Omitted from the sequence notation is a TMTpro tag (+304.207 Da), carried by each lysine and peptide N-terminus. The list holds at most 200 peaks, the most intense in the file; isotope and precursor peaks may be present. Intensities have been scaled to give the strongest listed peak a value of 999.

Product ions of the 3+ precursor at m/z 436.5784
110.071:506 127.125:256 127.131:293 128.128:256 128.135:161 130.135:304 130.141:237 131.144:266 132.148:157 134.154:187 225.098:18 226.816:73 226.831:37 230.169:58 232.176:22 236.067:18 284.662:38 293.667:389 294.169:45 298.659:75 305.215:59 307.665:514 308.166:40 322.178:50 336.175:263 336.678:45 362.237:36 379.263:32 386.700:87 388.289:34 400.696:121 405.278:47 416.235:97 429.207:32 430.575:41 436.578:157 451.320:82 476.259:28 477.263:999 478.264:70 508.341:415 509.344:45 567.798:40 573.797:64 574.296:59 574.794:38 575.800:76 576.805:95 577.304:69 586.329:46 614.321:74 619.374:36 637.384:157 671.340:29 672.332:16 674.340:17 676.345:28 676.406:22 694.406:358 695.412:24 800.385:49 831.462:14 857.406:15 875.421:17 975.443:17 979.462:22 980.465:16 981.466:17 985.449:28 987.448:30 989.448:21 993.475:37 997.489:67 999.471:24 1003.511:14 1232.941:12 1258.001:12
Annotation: 451.320: y1 +K | 508.341: y2 +G | 637.384: y3 +E | 694.406: y4 +G | 831.462: y5 +H | 416.235: y5 2+ | 362.237: b1 +G | 477.263: b2 +D | 614.321: b3 +H | 307.665: b3 2+ | 671.340: b4 +G | 336.175: b4 2+ | 800.385: b5 +E | 400.696: b5 2+ | 857.406: b6 +G | 429.207: b6 2+ | 619.374: y3-H2O | 298.659: b3-H2O 2+ | 586.329: a3 | 430.575: precursor-H2O 3+ | 436.578: precursor 3+ | 110.071: immonium H | 305.215: tag ion | 127.125: reporter ion | 127.131: reporter ion | 128.128: reporter ion | 128.135: reporter ion | 130.135: reporter ion | 130.141: reporter ion | 131.144: reporter ion | 132.148: reporter ion | 134.154: reporter ion | 308.166: b3 2+ isotope | 336.678: b4 2+ isotope | 478.264: b2 isotope | 509.344: y2 isotope | 695.412: y4 isotope
Match: GDHGEGK
P(correct): 99%
Modifications: only the fixed ones
Calculated mass: 1306.7127 Da
Precursor neutral mass: 1306.713 Da
Residues the ladder does not order: none

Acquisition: Digested with trypsin. Mass spectrometer: Orbitrap Fusion Lumos.